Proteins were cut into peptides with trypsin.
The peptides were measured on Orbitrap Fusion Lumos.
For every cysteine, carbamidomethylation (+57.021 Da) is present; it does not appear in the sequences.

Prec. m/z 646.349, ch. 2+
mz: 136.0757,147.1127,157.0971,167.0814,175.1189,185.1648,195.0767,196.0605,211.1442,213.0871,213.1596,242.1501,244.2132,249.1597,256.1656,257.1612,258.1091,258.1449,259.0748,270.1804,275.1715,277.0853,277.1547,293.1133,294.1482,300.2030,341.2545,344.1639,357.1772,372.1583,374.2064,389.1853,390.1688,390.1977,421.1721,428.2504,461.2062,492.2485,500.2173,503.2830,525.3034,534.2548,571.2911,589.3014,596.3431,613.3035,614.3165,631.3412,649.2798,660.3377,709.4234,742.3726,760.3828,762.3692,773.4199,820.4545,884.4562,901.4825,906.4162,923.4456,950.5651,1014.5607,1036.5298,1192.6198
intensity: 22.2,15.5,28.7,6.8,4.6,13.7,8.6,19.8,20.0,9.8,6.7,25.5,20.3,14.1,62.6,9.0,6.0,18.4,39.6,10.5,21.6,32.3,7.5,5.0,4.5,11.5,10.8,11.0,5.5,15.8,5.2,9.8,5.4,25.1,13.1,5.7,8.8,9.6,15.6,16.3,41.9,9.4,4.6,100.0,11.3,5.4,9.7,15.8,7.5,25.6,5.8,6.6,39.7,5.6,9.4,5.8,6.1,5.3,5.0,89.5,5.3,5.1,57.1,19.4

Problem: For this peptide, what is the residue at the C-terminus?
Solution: K (lysine).

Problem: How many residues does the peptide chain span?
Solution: The peptide has 11 residues.

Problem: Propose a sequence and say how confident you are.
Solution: VGVLYEQIDQK
Posterior probability: 99%

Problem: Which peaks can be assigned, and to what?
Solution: 923.4456 [y7], 256.1656 [b3], 1036.5298 [y8], 760.3828 [y6], 157.0971 [b2], 242.1501 [QI internal], 390.1977 [y3], 136.0757 [immonium Y], 275.1715 [y2], 1192.6198 [y10], 258.1449 [y2-NH3], 503.2830 [y4], 631.3412 [y5], 147.1127 [y1], 249.1597 [LY-CO internal], 185.1648 [VL-CO internal], 421.1721 [YEQ internal], 270.1804 [GVL internal], 614.3165 [y5-NH3], 534.2548 [LYEQ internal], 257.1612 [y2-H2O], 277.1547 [LY internal], 213.1596 [VL internal], 742.3726 [y6-H2O], 258.1091 [EQ internal], 357.1772 [QID internal], 906.4162 [y7-NH3], 293.1133 [YE internal]
Looks chimeric with: EM(+15.99)IQLAPPTM(+15.99)K (2+), giving 277.0853 [b2], 294.1482 [y2], 390.1688 [b3], 492.2485 [y4], 589.3014 [y5], 660.3377 [y6], 773.4199 [y7], 901.4825 [y8], 1014.5607 [y9]